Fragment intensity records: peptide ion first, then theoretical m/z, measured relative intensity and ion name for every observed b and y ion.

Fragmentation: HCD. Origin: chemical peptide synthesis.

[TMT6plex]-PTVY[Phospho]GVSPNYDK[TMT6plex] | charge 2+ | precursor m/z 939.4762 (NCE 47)
327.223 / 50 b_1
376.276 / 999 y_1
428.271 / 819 b_2
491.303 / 170 y_2
527.339 / 380 b_3
654.366 / 100 y_3
768.409 / 30 y_4
770.369 / 120 b_4
827.390 / 120 b_5
865.462 / 140 y_5
952.494 / 50 y_6

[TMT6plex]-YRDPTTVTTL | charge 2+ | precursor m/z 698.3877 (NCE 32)
132.102 / 80 y_1
233.150 / 579 y_2
334.197 / 160 y_3
393.234 / 30 b_1
431.735 / 90 b_5^2+
433.266 / 10 y_4
482.258 / 370 b_6^2+
531.793 / 599 b_7^2+
534.313 / 10 y_5
549.335 / 50 b_2
582.317 / 999 b_8^2+
632.840 / 799 b_9^2+
664.362 / 639 b_3
732.414 / 180 y_7
847.441 / 10 y_8
862.462 / 30 b_5
963.510 / 90 b_6
1003.542 / 20 y_9
1062.578 / 190 b_7
1163.626 / 120 b_8
1264.673 / 10 b_9

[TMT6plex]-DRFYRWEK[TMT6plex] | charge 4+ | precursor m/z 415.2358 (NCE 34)
251.153 / 500 b_2^2+
323.182 / 200 b_5^3+
324.687 / 100 b_3^2+
345.197 / 549 b_1
346.202 / 100 y_3^2+
376.276 / 999 y_1
406.219 / 150 b_4^2+
424.253 / 200 y_4^2+
428.223 / 200 b_7^3+
438.582 / 699 y_7^3+
484.269 / 400 b_5^2+
505.318 / 450 y_2
505.785 / 649 y_5^2+
579.319 / 500 y_6^2+
641.830 / 50 b_7^2+
691.398 / 150 y_3

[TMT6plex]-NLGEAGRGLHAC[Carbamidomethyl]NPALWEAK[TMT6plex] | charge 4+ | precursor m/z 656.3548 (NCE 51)
344.213 / 480 b_1
376.276 / 739 y_1
412.233 / 150 b_10^3+
435.912 / 40 b_11^3+
447.313 / 819 y_2
457.297 / 210 b_2
464.264 / 170 b_7^2+
492.775 / 330 b_8^2+
514.319 / 170 b_3
549.317 / 999 b_9^2+
576.355 / 549 y_3
617.846 / 599 b_10^2+
643.361 / 290 b_4
653.365 / 220 b_11^2+
714.398 / 90 b_5
762.435 / 180 y_4
771.420 / 60 b_6
790.402 / 320 b_13^2+
875.519 / 50 y_5

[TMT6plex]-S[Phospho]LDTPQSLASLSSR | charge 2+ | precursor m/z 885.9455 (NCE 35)
175.119 / 519 y_1
262.151 / 150 y_2
349.183 / 270 y_3
397.169 / 450 b_1
462.267 / 140 y_4
510.253 / 30 b_2
523.285 / 70 y_10^2+
549.299 / 240 y_5
620.336 / 270 y_6
625.280 / 470 b_3
726.327 / 110 b_4
733.420 / 130 y_7
820.452 / 210 y_8
948.511 / 60 y_9
951.439 / 40 b_6
1045.564 / 949 y_10
1146.611 / 999 y_11
1261.638 / 230 y_12
1374.722 / 220 y_13

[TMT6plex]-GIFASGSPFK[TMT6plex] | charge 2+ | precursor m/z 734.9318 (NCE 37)
287.192 / 529 b_1
376.276 / 509 y_1
400.276 / 659 b_2
523.344 / 80 y_2
547.344 / 569 b_3
618.381 / 440 b_4
620.397 / 999 y_3
705.413 / 270 b_5
707.429 / 220 y_4
762.435 / 280 b_6
764.450 / 310 y_5
849.467 / 579 b_7
851.482 / 460 y_6
922.520 / 360 y_7
946.520 / 10 b_8
1069.588 / 370 y_8
1093.588 / 110 b_9
1182.672 / 70 y_9

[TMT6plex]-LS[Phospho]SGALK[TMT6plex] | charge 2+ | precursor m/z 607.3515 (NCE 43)
343.254 / 619 b_1
376.276 / 999 y_1
489.360 / 360 y_2
560.397 / 150 y_3
617.418 / 240 y_4
654.306 / 30 b_4
704.450 / 200 y_5
725.343 / 20 b_5

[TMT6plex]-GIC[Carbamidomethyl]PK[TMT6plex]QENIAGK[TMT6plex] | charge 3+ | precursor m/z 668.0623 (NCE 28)
376.276 / 140 y_1
400.276 / 210 b_2
433.297 / 290 y_2
504.334 / 579 y_3
507.812 / 250 b_5^2+
560.306 / 270 b_3
571.841 / 310 b_6^2+
617.418 / 160 y_4
636.363 / 999 b_7^2+
693.384 / 569 b_8^2+
721.940 / 559 y_9^2+
731.461 / 300 y_5
749.926 / 450 b_9^2+
785.445 / 280 b_10^2+
801.956 / 370 y_10^2+
858.498 / 160 y_11^2+
988.562 / 719 y_7

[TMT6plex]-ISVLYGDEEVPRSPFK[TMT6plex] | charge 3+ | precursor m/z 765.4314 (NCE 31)
310.702 / 30 y_3^2+
343.254 / 519 b_1
354.218 / 30 y_4^2+
376.276 / 220 y_1
430.286 / 290 b_2
480.795 / 300 y_6^2+
523.344 / 40 y_2
529.355 / 340 b_3
530.329 / 649 y_7^2+
594.851 / 280 y_8^2+
620.397 / 290 y_3
642.439 / 420 b_4
659.372 / 999 y_9^2+
707.429 / 240 y_4
716.885 / 30 y_10^2+
745.396 / 160 y_11^2+
794.433 / 70 b_12^2+
805.502 / 190 b_5
826.928 / 90 y_12^2+
837.949 / 40 b_13^2+
862.524 / 60 b_6
863.530 / 40 y_5
883.470 / 110 y_13^2+
933.004 / 60 y_14^2+
960.583 / 70 y_6
976.520 / 210 y_15^2+
977.551 / 599 b_7
1059.651 / 30 y_7
1106.593 / 70 b_8
1235.636 / 90 b_9
1334.704 / 50 b_10

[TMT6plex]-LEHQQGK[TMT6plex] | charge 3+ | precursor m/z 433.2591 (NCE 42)
305.182 / 110 b_3^2+
343.254 / 330 b_1
369.211 / 80 b_4^2+
376.276 / 160 y_1
433.297 / 809 y_2
472.297 / 999 b_2
561.356 / 200 y_3
609.356 / 210 b_3
689.414 / 40 y_4

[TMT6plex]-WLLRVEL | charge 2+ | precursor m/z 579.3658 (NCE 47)
132.102 / 130 y_1
399.763 / 220 b_4^2+
416.250 / 739 b_1
516.314 / 130 y_4
529.334 / 999 b_2
629.398 / 220 y_5
642.418 / 340 b_3
742.482 / 140 y_6

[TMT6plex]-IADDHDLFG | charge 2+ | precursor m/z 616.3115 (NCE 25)
223.108 / 40 y_2
336.192 / 10 y_3
391.206 / 40 b_5^2+
448.719 / 999 b_6^2+
505.261 / 949 b_7^2+
529.318 / 50 b_3
578.795 / 280 b_8^2+
644.345 / 40 b_4
703.305 / 20 y_6
781.404 / 30 b_5
896.431 / 30 b_6

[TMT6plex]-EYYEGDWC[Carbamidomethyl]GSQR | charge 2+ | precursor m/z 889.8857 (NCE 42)
175.119 / 529 y_1
303.178 / 100 y_2
359.213 / 999 b_1
390.210 / 50 y_3
447.231 / 170 y_4
522.276 / 470 b_2
607.262 / 80 y_5
685.339 / 280 b_3
793.341 / 759 y_6
814.382 / 170 b_4
871.404 / 60 b_5
908.368 / 30 y_7
965.389 / 130 y_8
986.430 / 470 b_6
1094.432 / 40 y_9
1257.495 / 40 y_10
1420.559 / 40 y_11